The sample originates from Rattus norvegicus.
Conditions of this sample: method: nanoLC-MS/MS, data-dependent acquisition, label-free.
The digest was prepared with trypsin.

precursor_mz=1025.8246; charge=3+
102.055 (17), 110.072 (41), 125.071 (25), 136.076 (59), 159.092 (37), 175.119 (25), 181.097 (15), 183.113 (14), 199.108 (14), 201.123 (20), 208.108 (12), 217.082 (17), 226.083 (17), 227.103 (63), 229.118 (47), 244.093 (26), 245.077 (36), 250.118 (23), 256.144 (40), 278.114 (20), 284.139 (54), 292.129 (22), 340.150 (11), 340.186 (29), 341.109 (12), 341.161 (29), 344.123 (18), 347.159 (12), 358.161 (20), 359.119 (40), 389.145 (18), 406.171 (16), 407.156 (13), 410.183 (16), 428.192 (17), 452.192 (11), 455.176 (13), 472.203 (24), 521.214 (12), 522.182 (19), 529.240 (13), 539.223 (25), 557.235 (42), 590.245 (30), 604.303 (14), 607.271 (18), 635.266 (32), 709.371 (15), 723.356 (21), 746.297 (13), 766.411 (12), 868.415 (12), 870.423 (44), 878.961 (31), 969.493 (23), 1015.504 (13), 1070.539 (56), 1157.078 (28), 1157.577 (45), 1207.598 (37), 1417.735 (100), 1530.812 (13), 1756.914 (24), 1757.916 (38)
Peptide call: LDENYQPWGSEPELPLHTVFFNTWR
Assignment confidence: 0.99
Mods: none | Molecular formula: C144H199N35O41 | Monoisotopic mass: 3074.4563 Da | Precursor error: -1.4 ppm | Backbone bonds with an ion: 15 of 24 | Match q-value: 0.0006 | Source protein: Lactoperoxidase (Lpo, A0ABK0KX43) | Protein positions: 532-556 | Measured neutral mass: 3074.452 Da
Ions assigned:
102.055 17 Imm-E
110.072 41 Imm-H
125.071 25 ?
136.076 59 Imm-Y
159.092 37 Imm-W
175.119 25 y1
181.097 15 ?
183.113 14 ?
199.108 14 internal-EP-CO
201.123 20 a2
208.108 12 ?
217.082 17 internal-SE
226.083 17 internal-EN-H2O
227.103 63 internal-EP
229.118 47 b2
244.093 26 internal-EN
245.077 36 internal-DE
250.118 23 internal-NY-CO
256.144 40 internal-PW-CO
278.114 20 internal-NY
284.139 54 internal-PW
292.129 22 internal-YQ
340.150 11 b3-H2O
340.186 29 internal-PEL
341.109 12 internal-DEN-H2O
341.161 29 internal-PWG
344.123 18 ?
347.159 12 ?
358.161 20 b3
359.119 40 internal-DEN
389.145 18 internal-ENY-H2O
406.171 16 internal-NYQ
407.156 13 internal-ENY
410.183 16 ?
428.192 17 internal-PWGS
452.192 11 ?
455.176 13 b4-NH3
472.203 24 b4
521.214 12 ?
522.182 19 internal-DENY
529.240 13 ?
539.223 25 ?
557.235 42 internal-PWGSE
590.245 30 ?
604.303 14 y9^2
607.271 18 a5
635.266 32 b5
709.371 15 y11^2
723.356 21 y5
746.297 13 b6-NH3
766.411 12 ?
868.415 12 ?
870.423 44 y6
878.961 31 y14^2
969.493 23 y7
1015.504 13 y17^2
1070.539 56 y8
1157.078 28 y19^2
1157.577 45 y19^2 13C
1207.598 37 y9
1417.735 100 y11
1530.812 13 y12
1756.914 24 y14
1757.916 38 y14 13C